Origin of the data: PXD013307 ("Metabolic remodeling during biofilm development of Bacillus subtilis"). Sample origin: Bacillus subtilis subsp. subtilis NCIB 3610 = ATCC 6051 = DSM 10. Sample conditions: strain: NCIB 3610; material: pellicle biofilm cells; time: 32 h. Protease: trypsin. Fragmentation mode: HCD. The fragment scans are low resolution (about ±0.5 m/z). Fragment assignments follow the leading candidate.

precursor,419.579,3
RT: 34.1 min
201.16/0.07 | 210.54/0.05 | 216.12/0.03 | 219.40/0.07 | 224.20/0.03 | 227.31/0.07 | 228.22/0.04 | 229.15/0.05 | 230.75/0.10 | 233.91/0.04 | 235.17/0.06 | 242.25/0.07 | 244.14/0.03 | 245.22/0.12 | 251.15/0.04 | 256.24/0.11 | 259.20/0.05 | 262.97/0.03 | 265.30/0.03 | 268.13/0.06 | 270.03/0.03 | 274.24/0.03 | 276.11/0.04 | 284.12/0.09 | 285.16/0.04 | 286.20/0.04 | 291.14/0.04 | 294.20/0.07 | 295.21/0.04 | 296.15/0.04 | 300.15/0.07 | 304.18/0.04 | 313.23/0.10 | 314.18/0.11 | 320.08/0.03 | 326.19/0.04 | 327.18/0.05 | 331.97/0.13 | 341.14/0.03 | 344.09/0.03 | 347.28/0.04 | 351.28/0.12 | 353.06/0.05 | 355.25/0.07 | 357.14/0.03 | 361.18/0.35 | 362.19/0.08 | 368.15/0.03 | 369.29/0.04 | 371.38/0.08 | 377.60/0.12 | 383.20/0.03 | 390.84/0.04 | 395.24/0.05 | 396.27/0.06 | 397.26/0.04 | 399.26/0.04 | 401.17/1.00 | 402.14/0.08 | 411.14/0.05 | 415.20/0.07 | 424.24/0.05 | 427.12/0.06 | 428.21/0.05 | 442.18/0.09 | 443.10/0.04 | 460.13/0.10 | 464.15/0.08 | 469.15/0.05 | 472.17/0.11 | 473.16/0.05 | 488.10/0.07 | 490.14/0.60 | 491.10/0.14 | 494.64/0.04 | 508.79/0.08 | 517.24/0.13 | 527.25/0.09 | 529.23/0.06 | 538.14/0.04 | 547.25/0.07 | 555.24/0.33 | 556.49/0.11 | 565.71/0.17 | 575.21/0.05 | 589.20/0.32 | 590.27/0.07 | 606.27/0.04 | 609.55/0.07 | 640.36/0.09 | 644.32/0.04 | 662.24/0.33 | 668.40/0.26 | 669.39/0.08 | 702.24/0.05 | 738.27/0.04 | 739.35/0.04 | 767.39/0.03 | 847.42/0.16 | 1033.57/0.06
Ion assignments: 490.14 y(4), 361.18 y(3), 555.24 b(5), 589.20 y(5), 668.40 b(6), 491.10 y(4) 13C, 472.17 y(4)-H2O, 442.18 b(4), 669.39 b(6) 13C, 362.19 y(3) 13C, 590.27 y(5) 13C, 702.24 y(6), 304.18 y(2), 344.09 y(3)-NH3, 767.39 b(7)
Candidate: KLEALLVEGER
Estimated probability: 99%
Next best: none found
Elemental formula: C55H97N15O18; Calculated monoisotopic mass: 1255.7136 Da; Bonds covered: 6 of 10; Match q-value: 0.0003; Organism: Bacillus subtilis